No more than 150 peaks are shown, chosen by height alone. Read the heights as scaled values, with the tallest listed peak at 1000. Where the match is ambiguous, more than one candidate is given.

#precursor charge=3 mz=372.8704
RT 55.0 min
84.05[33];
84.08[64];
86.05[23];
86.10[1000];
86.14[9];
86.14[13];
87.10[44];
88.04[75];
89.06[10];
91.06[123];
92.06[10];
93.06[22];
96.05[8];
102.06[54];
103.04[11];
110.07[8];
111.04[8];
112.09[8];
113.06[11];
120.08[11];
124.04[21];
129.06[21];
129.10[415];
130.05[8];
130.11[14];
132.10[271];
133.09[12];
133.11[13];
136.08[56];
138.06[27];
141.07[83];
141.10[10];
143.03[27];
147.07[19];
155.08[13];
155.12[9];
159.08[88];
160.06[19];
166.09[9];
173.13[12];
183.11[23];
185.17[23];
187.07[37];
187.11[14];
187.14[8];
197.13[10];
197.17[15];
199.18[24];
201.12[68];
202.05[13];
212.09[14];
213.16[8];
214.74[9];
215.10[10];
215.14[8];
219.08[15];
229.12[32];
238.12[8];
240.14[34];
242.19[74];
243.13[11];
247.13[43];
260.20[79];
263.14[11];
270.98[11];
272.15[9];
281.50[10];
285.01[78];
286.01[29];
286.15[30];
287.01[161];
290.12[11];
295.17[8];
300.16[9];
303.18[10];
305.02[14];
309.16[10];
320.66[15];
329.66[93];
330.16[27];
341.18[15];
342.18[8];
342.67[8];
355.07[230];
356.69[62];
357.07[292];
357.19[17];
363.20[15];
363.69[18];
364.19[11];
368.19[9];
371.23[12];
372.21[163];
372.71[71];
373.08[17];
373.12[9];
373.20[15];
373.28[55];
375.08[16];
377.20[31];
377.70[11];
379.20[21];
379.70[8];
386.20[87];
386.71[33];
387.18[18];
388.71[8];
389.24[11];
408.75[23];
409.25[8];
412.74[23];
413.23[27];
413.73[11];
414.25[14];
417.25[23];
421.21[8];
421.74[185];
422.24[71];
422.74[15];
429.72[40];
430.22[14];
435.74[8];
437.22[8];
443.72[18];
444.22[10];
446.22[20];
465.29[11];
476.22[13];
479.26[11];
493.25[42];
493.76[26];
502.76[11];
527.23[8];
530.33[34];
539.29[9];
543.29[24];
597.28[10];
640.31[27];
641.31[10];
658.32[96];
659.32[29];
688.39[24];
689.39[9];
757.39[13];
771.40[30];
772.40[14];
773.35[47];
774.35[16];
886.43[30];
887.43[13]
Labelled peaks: Imm-L/I 86.10 | y1 132.10 | b5 658.32 | b5^2 329.66 | b6^2 386.20 | Imm-D 88.04 | Imm-K-NH3 84.08 | Imm-E 102.06 | Imm-L/I 13C 87.10 | y2 247.13 | b8^2 493.25 | b6^2 13C 386.71 | Imm-E-H2O 84.05 | y2-H2O 229.12 | b6-H2O^2 377.20 | b6 771.40 | b2 286.15 | b5 13C 659.32 | b5-H2O 640.31 | b5^2 13C 330.16 | b8^2 13C 493.76 | b4 543.29 | b5-H2O^2 320.66 | b6 13C 772.40 | b3 414.25 | y1 13C 133.11 | b6-H2O^2 13C 377.70 | b4-H2O^2 263.14 | b5-H2O 13C 641.31 | b4^2 272.15 | Imm-R-NH3 112.09 | b7^2 435.74
Potential peptides:
* REKEDLVDL - 0.99
Modified residues: none
Molecular formula: C47H81N13O18
Species: Homo sapiens
Neutral mass: 1115.589 Da
Residues the ladder does not order: R1-E2

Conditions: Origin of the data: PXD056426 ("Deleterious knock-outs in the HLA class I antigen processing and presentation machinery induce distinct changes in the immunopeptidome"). Sampled organism(s): Homo sapiens. Recorded for this sample: strain: HAP1; material: cultured cells; extract: HLA class I immunopeptides (W6/32 immunoprecipitation). Protease treatment was omitted before the peptides were measured. Measured on Q Exactive HF (HCD).